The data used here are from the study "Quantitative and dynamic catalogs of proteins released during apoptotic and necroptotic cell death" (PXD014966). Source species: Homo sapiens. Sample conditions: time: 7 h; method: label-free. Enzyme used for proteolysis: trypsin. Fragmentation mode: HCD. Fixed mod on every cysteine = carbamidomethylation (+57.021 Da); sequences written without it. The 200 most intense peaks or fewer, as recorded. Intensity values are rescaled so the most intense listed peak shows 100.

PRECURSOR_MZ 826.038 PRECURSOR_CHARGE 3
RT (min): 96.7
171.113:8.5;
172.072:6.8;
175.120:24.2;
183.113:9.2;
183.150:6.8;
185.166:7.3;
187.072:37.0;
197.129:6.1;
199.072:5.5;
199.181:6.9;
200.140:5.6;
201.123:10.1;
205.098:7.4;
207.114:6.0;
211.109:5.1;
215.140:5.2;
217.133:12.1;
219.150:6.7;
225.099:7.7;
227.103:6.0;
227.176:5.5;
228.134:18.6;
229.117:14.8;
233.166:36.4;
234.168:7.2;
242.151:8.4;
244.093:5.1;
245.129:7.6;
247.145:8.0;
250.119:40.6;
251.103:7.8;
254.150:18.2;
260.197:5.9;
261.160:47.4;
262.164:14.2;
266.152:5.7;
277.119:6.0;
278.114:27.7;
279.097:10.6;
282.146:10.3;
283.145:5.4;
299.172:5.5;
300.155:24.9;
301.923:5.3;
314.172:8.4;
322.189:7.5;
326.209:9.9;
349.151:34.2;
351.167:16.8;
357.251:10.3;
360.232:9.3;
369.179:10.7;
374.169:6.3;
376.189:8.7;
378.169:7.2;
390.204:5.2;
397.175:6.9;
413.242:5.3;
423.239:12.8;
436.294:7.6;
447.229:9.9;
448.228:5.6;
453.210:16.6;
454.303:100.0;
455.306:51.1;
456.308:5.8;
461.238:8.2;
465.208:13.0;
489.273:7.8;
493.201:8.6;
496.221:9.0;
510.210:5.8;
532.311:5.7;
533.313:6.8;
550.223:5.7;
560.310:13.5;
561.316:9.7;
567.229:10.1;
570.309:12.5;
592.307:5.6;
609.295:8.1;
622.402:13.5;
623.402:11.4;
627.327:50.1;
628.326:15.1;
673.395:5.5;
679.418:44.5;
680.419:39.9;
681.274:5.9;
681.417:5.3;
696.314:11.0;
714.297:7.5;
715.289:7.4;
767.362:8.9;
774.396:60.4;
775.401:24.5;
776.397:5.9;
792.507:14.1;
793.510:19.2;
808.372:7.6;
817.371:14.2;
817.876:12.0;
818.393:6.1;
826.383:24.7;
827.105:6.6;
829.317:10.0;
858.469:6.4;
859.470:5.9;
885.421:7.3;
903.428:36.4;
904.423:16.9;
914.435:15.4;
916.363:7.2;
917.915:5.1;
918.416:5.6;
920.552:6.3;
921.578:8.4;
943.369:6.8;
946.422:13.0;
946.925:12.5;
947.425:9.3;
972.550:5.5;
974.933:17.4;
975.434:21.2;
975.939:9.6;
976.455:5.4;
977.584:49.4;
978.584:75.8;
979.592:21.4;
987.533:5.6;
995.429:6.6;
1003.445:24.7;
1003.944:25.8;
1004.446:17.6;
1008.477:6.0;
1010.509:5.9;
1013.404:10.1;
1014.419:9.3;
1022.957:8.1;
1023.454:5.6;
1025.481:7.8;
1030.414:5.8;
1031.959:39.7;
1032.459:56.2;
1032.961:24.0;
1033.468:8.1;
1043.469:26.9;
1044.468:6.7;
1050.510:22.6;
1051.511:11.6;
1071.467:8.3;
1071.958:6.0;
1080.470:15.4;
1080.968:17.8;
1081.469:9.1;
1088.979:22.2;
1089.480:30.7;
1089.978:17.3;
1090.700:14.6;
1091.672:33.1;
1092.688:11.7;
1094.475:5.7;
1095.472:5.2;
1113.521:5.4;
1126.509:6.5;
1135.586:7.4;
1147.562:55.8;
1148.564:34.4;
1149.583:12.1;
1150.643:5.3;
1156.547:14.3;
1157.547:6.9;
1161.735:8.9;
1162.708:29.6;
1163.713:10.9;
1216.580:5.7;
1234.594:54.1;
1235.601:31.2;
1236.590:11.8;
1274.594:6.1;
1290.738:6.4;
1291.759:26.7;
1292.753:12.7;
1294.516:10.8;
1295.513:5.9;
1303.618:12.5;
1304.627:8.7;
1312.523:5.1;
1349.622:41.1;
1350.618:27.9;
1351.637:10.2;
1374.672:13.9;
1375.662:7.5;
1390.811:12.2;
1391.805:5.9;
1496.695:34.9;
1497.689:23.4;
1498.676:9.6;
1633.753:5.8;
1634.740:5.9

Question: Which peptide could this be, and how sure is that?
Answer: EGLNGGGGGGSHFDSPFEFGFTFR
Match confidence: almost certain, 99%

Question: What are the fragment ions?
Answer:
172.072	int. GGG
175.120	y1
187.072	b2
282.146	b3-H2O
300.155	b3
322.189	y2
374.169	int. PFE
397.175	b4-NH3
423.239	y3
453.210	b5-H2O
570.309	y4
609.295	y10-NH3 2+
627.327	y5
628.326	y5 isotope
774.396	y6
775.401	y6 isotope
808.372	y13-H2O 2+
817.371	y13 2+
817.876	y13 2+ isotope
885.421	y7-H2O
917.915	y16 2+
918.416	y16 2+ isotope
946.422	y17 2+
946.925	y17 2+ isotope
947.425	y17 2+ 2nd isotope
974.933	y18 2+
975.434	y18 2+ isotope
975.939	y18 2+ 2nd isotope
1003.445	y19 2+
1003.944	y19 2+ isotope
1004.446	y19 2+ 2nd isotope
1022.957	y20-H2O 2+
1023.454	y20-H2O 2+ isotope
1031.959	y20 2+
1032.459	y20 2+ isotope
1032.961	y20 2+ 2nd isotope
1033.468	y20 2+ 3rd isotope
1050.510	y8
1051.511	y8 isotope
1080.470	y21-NH3 2+
1080.968	y21-NH3 2+ isotope
1081.469	y21-NH3 2+ 2nd isotope
1088.979	y21 2+
1089.480	y21 2+ isotope
1089.978	y21 2+ 2nd isotope
1147.562	y9
1148.564	y9 isotope
1216.580	y10-H2O
1234.594	y10
1235.601	y10 isotope
1312.523	b15-NH3
1349.622	y11
1350.618	y11 isotope
1496.695	y12
1497.689	y12 isotope
1633.753	y13

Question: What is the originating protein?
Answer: DnaJ homolog subfamily B member 6 (DNAJB6, O75190), residues 71 to 94.